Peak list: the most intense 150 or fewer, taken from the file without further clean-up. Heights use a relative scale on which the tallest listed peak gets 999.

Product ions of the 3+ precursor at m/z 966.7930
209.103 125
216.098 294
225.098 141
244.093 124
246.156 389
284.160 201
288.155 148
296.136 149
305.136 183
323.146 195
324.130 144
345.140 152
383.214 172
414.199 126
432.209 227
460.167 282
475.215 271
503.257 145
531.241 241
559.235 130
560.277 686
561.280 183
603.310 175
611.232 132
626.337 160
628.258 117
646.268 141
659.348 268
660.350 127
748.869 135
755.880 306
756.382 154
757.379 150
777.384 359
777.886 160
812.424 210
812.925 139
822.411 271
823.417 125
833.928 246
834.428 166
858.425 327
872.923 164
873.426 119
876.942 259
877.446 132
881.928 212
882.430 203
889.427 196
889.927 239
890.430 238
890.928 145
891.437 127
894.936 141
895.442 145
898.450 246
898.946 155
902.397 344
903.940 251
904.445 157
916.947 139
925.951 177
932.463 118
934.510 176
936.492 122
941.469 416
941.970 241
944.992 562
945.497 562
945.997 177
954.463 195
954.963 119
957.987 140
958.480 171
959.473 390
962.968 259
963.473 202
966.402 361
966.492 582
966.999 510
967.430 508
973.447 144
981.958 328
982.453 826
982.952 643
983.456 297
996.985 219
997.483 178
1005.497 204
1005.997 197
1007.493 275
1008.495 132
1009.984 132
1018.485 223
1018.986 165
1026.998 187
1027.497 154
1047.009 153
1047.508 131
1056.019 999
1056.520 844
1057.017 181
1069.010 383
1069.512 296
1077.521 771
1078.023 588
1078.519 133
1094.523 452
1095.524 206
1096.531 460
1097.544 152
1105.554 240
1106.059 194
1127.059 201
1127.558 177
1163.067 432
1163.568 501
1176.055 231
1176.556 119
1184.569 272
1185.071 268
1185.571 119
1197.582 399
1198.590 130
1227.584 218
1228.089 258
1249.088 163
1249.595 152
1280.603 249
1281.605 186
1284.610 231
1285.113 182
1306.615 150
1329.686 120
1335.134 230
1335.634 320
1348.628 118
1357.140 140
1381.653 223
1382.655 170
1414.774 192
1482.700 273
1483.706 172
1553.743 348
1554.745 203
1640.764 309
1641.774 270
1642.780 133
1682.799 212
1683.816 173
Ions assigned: 383.214: y3 +AHR, 626.337: y6 +SGV, 858.425: y8 +TM, 959.473: y9 +T, 1096.531: y10 +H, 1197.582: y11 +T, 748.869: y14^2+ +GAK[Carbamyl], 777.384: y15^2+ +G, 833.928: y16^2+ +L, 898.450: y17^2+ +E, 962.968: y18^2+ +E, 1026.998: y19^2+ +Q, 1077.521: y20^2+ +T, 1127.059: y21^2+ +V, 1184.569: y22^2+ +D, 1249.088: y23^2+ +E, 288.155: b3 +SVT, 531.241: b5 +NE, 646.268: b6 +D, 941.469: y9-H2O, 889.927: y17-NH3^2+, 954.463: y18-NH3^2+, 1018.485: y19-NH3^2+, 1069.010: y20-NH3^2+, 1176.055: y22-NH3^2+, 628.258: b6-H2O, 345.140: internal-TNE, 460.167: internal-TNED, 777.886: y15^2+ iso1, 834.428: y16^2+ iso1, 890.430: y17-NH3^2+ iso1, 890.928: y17-NH3^2+ iso2, 891.437: y17-NH3^2+ iso3, 898.946: y17^2+ iso1, 954.963: y18-NH3^2+ iso1, 963.473: y18^2+ iso1, 1018.986: y19-NH3^2+ iso1, 1027.497: y19^2+ iso1, 1069.512: y20-NH3^2+ iso1, 1078.023: y20^2+ iso1, 1078.519: y20^2+ iso2, 1097.544: y10 iso1, 1127.558: y21^2+ iso1, 1176.556: y22-NH3^2+ iso1, 1185.071: y22^2+ iso1, 1185.571: y22^2+ iso2, 1198.590: y11 iso1, 1249.595: y23^2+ iso1
Putative peptide: SVTNEDVTQEELGGAK[Carbamyl]THTTMSGVAHR - 90%
Mods: carbamylation on K16; Formula: C117H192N38O46S; Error: -0.1 ppm; Matched intensity: 31%; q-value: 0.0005; Residues the ladder does not order: S1-T3, G14-K16, T20-M21, S22-V24, A25-R27

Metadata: The sample originates from Homo sapiens. RNA antisense purification with mass spectrometry (RAP-MS) was used to identify RNA-binding proteins that interact with Tau pre-mRNA around exon 10 in UV-crosslinked SH-SY5Y neuroblastoma cells stably expressing a Tau minigene. Pull-downs with Tau minigene-targeting probes were compared with pull-downs using GAPDH mature mRNA probes as a negative control, two replicates each. The sample: strain: SH-SY5Y; material: cells; genotype: stably expressing Tau minigene; treatment: GAPDH mRNA probe pull-down (control); extract: RNA antisense purification after UV crosslinking. The proteins were cleaved with trypsin. Spectra were acquired by HCD fragmentation; the instrument was Q Exactive HF.